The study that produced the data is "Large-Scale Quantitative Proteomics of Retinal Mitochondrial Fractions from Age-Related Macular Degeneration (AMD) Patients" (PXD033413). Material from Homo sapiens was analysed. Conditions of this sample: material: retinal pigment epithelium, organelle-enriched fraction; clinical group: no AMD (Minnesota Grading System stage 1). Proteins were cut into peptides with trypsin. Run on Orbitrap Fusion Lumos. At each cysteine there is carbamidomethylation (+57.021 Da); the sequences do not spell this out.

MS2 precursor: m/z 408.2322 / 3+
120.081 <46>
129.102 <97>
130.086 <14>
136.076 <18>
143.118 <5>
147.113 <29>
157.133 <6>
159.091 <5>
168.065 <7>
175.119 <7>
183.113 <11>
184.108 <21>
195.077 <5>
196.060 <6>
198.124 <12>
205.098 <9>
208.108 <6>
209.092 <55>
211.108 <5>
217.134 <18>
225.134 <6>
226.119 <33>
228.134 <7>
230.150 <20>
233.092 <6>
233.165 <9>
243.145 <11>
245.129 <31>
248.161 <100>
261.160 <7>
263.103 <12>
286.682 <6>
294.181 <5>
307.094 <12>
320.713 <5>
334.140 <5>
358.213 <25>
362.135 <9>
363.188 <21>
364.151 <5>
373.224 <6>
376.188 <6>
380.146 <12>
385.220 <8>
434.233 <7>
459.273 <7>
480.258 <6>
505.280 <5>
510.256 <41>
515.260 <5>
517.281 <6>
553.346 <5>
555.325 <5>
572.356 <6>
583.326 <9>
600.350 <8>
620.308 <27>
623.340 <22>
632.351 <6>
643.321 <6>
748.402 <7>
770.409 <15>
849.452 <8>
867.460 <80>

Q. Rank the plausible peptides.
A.
1. LNKPFLFDTK (99%)

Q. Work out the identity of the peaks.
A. 120.081 [F immonium], 129.102 [y1-H2O], 130.086 [y1-NH3], 147.113 [y1], 211.108 [b2-NH3], 217.134 [internal PF-CO], 228.134 [b2], 230.150 [y2-H2O], 233.165 [internal FL-CO], 243.145 [internal NK], 245.129 [internal PF], 248.161 [y2], 261.160 [internal FL], 263.103 [internal FD], 358.213 [internal PFL], 363.188 [y3], 364.151 [internal FDT], 373.224 [internal KPF], 376.188 [internal LFD], 434.233 [y7++], 505.280 [internal PFLF], 510.256 [y4], 572.356 [a5], 583.326 [b5-NH3], 600.350 [b5], 620.308 [internal PFLFD], 623.340 [y5], 770.409 [y6], 849.452 [y7-H2O], 867.460 [y7]

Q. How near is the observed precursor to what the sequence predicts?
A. The calculated m/z is 408.2325, so the error is -0.8 ppm.